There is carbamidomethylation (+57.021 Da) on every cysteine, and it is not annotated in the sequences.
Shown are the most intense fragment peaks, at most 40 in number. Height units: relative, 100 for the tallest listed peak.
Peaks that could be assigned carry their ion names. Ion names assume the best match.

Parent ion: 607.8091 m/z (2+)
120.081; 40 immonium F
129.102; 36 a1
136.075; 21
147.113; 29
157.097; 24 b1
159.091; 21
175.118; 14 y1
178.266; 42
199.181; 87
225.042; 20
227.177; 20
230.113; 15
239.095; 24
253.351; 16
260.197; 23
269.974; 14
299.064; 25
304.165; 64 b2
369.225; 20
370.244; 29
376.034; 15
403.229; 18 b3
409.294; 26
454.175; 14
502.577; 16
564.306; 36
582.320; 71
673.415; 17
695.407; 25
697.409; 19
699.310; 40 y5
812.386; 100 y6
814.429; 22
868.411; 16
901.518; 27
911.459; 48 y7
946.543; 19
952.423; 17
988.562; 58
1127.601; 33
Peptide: [+43.0058]-LFVLEEEHR
Match confidence: likely, 70%
Other contenders: none
Measured neutral mass: 1213.604 Da

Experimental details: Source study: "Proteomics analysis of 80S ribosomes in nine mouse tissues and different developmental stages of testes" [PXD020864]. Origin (species): Mus musculus. Sample conditions: material: liver; time: adult; extract: 80S ribosome (monosome) proteins. Proteins were proteolysed with trypsin. Spectra were acquired by HCD fragmentation; the instrument was Orbitrap Fusion Lumos.